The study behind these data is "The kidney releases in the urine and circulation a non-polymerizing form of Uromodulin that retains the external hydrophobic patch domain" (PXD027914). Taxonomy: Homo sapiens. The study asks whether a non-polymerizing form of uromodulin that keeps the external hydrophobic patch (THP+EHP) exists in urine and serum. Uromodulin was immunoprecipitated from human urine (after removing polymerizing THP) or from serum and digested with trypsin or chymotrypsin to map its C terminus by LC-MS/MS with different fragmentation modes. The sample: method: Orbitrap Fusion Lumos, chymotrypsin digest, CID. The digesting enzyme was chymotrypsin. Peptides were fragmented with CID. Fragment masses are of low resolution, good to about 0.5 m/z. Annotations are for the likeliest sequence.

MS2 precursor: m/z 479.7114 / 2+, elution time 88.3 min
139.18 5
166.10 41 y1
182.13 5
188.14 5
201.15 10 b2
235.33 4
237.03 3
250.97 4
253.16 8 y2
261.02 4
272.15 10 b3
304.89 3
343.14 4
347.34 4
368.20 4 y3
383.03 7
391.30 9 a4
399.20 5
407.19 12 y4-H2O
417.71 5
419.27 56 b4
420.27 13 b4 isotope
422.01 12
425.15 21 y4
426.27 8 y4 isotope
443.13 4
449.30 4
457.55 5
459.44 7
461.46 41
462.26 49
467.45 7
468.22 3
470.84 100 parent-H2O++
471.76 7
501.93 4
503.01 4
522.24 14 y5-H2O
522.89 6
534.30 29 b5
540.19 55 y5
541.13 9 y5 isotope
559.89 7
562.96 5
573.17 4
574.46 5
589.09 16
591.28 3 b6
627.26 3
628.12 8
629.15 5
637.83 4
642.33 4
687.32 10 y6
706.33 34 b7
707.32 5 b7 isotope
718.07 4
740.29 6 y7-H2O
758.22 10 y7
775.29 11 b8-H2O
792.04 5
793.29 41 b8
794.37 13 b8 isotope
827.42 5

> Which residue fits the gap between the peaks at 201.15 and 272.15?
Subtraction gives 71.00, which matches the residue mass of alanine (A) (71.04).

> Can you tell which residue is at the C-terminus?
Phenylalanine [F].

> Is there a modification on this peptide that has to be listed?
No modification to report.

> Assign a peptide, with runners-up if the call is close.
{"SLAFDGDSF": "99%"}

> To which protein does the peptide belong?
IgGFc-binding protein (FCGBP, Q9Y6R7), residues 2186 to 2194.

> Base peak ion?
What appears at m/z 470.84 is parent-H2O++, namely the whole peptide after loss of water.

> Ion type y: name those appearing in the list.
y1, y2, y3, y4, y5, y6 and y7.